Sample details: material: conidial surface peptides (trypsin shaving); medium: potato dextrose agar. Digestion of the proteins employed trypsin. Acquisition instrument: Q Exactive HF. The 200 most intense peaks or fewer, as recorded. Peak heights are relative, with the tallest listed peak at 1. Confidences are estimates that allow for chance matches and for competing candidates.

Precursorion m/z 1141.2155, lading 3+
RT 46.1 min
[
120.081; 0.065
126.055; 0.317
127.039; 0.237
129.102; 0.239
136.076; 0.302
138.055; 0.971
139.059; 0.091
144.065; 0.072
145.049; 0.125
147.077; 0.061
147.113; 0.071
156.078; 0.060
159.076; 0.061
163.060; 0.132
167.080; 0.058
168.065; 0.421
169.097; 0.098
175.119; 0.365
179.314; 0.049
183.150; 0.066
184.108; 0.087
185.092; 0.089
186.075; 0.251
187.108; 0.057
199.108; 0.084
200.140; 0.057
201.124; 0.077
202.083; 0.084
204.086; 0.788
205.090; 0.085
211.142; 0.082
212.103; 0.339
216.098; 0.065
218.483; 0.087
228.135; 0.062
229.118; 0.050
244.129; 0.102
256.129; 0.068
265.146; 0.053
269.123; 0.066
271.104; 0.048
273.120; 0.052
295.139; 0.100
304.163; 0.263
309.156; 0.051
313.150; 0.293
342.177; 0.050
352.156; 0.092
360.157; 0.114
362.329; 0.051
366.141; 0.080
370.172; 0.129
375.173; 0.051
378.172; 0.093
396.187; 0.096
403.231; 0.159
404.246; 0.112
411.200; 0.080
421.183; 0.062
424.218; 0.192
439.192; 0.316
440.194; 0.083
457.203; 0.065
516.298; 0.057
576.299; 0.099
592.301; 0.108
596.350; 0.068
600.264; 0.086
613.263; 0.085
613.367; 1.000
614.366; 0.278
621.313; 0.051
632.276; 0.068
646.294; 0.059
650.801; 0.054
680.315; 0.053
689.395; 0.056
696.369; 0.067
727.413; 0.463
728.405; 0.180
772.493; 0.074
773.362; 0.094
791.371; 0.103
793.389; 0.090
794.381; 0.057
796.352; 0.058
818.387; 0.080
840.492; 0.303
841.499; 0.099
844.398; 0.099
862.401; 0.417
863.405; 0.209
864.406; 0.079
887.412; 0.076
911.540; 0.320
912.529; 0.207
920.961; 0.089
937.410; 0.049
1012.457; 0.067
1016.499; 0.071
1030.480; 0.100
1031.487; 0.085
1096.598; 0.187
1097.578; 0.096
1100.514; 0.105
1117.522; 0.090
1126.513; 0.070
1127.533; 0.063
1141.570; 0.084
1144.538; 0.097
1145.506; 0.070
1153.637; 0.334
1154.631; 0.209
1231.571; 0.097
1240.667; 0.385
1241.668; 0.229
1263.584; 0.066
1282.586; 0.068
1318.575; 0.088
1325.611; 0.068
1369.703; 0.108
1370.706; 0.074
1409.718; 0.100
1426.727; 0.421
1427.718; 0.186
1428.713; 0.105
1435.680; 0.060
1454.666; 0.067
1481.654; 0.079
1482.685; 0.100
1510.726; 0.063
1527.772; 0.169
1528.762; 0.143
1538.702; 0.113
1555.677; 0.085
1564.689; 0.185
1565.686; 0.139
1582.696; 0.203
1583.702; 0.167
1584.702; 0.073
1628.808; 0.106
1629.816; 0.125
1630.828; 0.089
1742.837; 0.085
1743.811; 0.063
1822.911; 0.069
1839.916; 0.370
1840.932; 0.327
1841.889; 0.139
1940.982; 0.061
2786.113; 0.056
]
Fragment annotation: 136.076 [imm. Y], 159.076 [int(GT)], 169.097 [int(AP)], 175.119 [y1], 183.150 [int(PL-CO)], 184.108 [int(PN-CO)], 199.108 [int(TP)], 200.140 [int(LN-CO)], 201.124 [int(VE-CO)], 202.083 [int(SN)], 211.142 [int(PL)], 212.103 [int(PN)], 216.098 [int(NT)], 228.135 [int(LN)], 229.118 [int(VE)], 256.129 [int(PGT)], 273.120 [int(ASN)], 295.139 [int(TPN-H2O)], 304.163 [y2], 313.150 [int(TPN)], 370.172 [int(PASN)], 396.187 [b8^2], 403.231 [y3], 411.200 [a4], 421.183 [b4-H2O], 424.218 [int(PPGTA)], 439.192 [b4], 440.194 [b4 13C], 457.203 [int(PASNS)], 596.350 [y5-NH3], 600.264 [int(PNTTGE)], 613.367 [y5], 614.366 [y5 13C], 650.801 [b14-H2O^2], 727.413 [y6], 773.362 [b8-H2O], 791.371 [b8], 840.492 [y7], 841.499 [y7 13C], 844.398 [b9-H2O], 862.401 [b9], 863.405 [b9 13C], 864.406 [b9 13C2], 911.540 [y8], 1030.480 [b11], 1031.487 [b11 13C], 1096.598 [y10], 1117.522 [b12], 1126.513 [b23-NH3^2], 1144.538 [y22-NH3^2], 1153.637 [y11], 1154.631 [y11 13C], 1231.571 [b13], 1240.667 [y12], 1241.668 [y12 13C], 1282.586 [b27-H2O^2], 1318.575 [b14], 1369.703 [y13], 1370.706 [y13 13C], 1409.718 [y14-NH3], 1426.727 [y14], 1427.718 [y14 13C], 1428.713 [y14 13C2], 1481.654 [b15], 1510.726 [y15-NH3], 1527.772 [y15], 1564.689 [b16-H2O], 1565.686 [b16-H2O 13C], 1582.696 [b16], 1583.702 [b16 13C], 1584.702 [b16 13C2], 1628.808 [y16], 1629.816 [y16 13C], 1630.828 [y16 13C2], 1742.837 [y17], 1822.911 [y18-NH3], 1839.916 [y18], 1840.932 [y18 13C], 1940.982 [y19]
Possible peptides:
- AETHPPGTAPASNSYTPNTTGESGGQALNPLVER, 0.99
Mods: none; Calculated monoisotopic mass: 3420.6182 Da; Precursor mass error: +1.9 ppm